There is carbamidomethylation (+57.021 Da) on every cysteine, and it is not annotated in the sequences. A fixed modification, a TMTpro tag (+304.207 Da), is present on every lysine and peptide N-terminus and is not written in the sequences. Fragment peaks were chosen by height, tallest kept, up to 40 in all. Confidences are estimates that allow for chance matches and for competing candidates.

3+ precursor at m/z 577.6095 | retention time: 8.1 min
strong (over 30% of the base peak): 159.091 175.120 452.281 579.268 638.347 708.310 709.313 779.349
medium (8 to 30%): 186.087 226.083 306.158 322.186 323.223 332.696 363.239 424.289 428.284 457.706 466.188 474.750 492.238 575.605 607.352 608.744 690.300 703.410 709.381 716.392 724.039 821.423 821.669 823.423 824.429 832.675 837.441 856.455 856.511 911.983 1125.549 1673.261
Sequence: FADANEAESWMR
Chance of being right: 99%
PTMs: only the fixed ones; Molecular formula: C69[13C]7H112N18[15N]2O24S; Cleavages seen: 10 of 11; From protein: Spectrin alpha chain, non-erythrocytic 1 (SPTAN1, Q13813); Protein positions: 896-907; Protein's organism: Homo sapiens; Stretches of unproven order: A2-D3
Peaks accounted for: {"638.347": "b3", "452.281": "b1", "579.268": "y4", "779.349": "y6", "159.091": "W immonium", "175.120": "y1", "708.310": "y5", "709.381": "b4", "690.300": "y5-18", "306.158": "y2", "824.429": "b5+i", "823.423": "b5", "424.289": "a1", "492.238": "y3", "186.087": "internal-AN"}

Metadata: Species sampled: Homo sapiens. The sample: run type: fraction series; material: spinal cord tissue; extract: high-pH reversed-phase peptide fraction; fraction: 58. Proteins were digested with trypsin. Precursors were fragmented using HCD; instrument: Orbitrap Astral.